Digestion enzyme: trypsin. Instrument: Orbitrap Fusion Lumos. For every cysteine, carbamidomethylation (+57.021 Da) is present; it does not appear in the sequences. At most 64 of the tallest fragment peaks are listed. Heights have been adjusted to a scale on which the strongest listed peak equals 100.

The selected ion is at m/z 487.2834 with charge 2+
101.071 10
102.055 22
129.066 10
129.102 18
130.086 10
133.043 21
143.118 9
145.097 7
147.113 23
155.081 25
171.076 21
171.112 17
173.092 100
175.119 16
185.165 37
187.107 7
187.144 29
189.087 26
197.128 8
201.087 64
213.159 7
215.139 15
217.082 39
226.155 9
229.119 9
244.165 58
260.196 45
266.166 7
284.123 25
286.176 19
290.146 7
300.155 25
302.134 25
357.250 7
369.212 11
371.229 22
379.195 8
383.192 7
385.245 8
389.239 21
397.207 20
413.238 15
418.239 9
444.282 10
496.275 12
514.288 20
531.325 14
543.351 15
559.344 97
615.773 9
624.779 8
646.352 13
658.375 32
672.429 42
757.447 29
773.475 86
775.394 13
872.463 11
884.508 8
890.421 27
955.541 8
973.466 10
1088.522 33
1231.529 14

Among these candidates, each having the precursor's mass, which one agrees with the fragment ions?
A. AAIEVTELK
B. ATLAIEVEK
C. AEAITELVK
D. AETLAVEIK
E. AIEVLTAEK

Option D. The b and y ions that match come to 3 for A, 3 for B, 3 for C, 8 for D and 2 for E.

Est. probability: 99%
Identified fragments:
a2	173.092
y5	559.344
y7	773.475
b2	201.087
y2	260.196
y6	672.429
internal-TL-CO	187.144
internal-AVE	300.155
b3-H2O	284.123
b3	302.134
y1	147.113
immonium E	102.055
y3-H2O	371.229
y3	389.239
b4-H2O	397.207
internal-TLA	286.176
y1-H2O	129.102
internal-AV	171.112
internal-TL	215.139
internal-LAVE	413.238
y1-NH3	130.086
internal-AV-CO	143.118
internal-VE	229.119
internal-TLAV	385.245
y8-H2O	884.508
internal-TL-H2O	197.128